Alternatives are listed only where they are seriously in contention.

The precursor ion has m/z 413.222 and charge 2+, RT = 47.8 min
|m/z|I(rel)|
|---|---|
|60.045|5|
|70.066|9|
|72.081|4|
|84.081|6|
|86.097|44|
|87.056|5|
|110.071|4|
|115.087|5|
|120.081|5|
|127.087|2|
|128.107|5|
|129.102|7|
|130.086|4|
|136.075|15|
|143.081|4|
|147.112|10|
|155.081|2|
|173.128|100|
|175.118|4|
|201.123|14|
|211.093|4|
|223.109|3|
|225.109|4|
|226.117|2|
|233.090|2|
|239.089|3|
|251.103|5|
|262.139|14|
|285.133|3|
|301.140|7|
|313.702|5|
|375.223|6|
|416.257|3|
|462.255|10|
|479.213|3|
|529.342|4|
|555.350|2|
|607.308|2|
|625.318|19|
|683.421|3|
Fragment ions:
147.11,y1 +K
262.14,y2 +D
375.22,y3 +L
462.26,y4 +S
625.32,y5 +Y
201.12,b2 +SI
129.10,y1-H2O
130.09,y1-NH3
607.31,y5-H2O
60.05,a1
173.13,a2
223.11,internal YS-CO
233.09,internal YS-H2O
251.10,internal YS
479.21,internal YSLD
84.08,imm(K-NH3)
86.10,imm(L/I)
136.08,imm(Y)
Match: SIYSLDK, probability 0.99
PTMs: none
Chemical formula: C37H60N8O13
Theoretical neutral mass: 824.4280 Da
Share of listed intensity explained: 75%
Bonds covered: 5 of 6
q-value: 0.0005
Source protein: Large ribosomal subunit protein mL62 (MRPL58, Q14197)
Residues: 41-47
Taxon: Homo sapiens
Observed mass: 824.429 Da
Order taken from the database: S1-I2

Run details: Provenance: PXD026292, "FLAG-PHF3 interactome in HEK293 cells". Organism of origin: Homo sapiens. Sample details: strain: HEK293T; material: cells (anti-FLAG immunoprecipitate); treatment: empty vector control; time: 48 h after transfection; extract: glycine eluate, trypsin digest. The proteins underwent trypsin digestion. Instrument and fragmentation method: Q Exactive, HCD.